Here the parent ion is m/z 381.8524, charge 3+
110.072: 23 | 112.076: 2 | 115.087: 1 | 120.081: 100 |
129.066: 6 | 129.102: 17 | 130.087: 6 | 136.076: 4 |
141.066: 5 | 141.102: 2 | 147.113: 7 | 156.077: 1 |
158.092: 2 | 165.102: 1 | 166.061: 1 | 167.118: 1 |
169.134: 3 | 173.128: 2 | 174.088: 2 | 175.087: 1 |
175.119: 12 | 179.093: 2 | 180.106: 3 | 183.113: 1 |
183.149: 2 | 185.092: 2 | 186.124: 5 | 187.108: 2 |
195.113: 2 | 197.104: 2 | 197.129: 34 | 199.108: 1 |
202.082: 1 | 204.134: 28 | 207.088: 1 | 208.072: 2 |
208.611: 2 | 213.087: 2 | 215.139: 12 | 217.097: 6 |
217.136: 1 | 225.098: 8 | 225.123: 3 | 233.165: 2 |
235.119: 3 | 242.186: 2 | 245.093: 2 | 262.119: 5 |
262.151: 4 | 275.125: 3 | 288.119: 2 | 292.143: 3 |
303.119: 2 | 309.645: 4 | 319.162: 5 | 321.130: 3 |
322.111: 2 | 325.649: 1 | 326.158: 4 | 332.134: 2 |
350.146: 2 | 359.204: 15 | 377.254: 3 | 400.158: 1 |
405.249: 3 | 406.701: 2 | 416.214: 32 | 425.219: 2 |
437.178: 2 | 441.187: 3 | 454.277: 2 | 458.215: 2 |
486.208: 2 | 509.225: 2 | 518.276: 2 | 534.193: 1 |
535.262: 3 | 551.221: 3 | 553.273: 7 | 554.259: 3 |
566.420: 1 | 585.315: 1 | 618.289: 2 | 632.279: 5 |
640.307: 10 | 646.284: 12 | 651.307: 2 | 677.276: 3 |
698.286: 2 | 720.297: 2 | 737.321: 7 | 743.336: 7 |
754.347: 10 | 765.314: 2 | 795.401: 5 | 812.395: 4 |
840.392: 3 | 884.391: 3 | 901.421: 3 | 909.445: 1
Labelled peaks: 147.113 -> y1 +K | 204.134 -> y2 +G | 319.162 -> y3 +D | 416.214 -> y4 +P | 208.611 -> y4^2+ | 553.273 -> y5 +H | 640.307 -> y6 +S | 754.347 -> y7 +N | 901.421 -> y8 +F | 129.102 -> y1-H2O | 130.087 -> y1-NH3 | 186.124 -> y2-H2O | 187.108 -> y2-NH3 | 535.262 -> y5-H2O | 737.321 -> y7-NH3 | 884.391 -> y8-NH3 | 225.123 -> b2-H2O | 215.139 -> a2 | 174.088 -> int(NS-CO) | 185.092 -> int(PD-CO) | 197.104 -> int(SH-CO) | 202.082 -> int(NS) | 207.088 -> int(SH-H2O) | 213.087 -> int(PD) | 225.098 -> int(SH) | 235.119 -> int(HP) | 262.119 -> int(FN) | 350.146 -> int(HPD) | 437.178 -> int(SHPD) | 486.208 -> int(FNSH) | 110.072 -> immonium H | 120.081 -> immonium F
Peptide: ELFNSHPDGK
How sure: 0.99
Not ruled out: n/a
Theoretical neutral mass: 1142.5356 Da | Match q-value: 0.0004 | Measured neutral mass: 1142.535 Da | Stretches of unproven order: E1-L2

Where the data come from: Organisms in this study: Spodoptera frugiperda and Trichoplusia ni. Sample conditions: strain: Sf21; material: cells; extract: tryptic peptides, high pH reversed-phase prefractionated; method: MaxQuant Andromeda peak list, HCD FTMS. The digesting enzyme was trypsin. Fragment peaks have been charge-reduced to 1+ wherever their charge could be determined.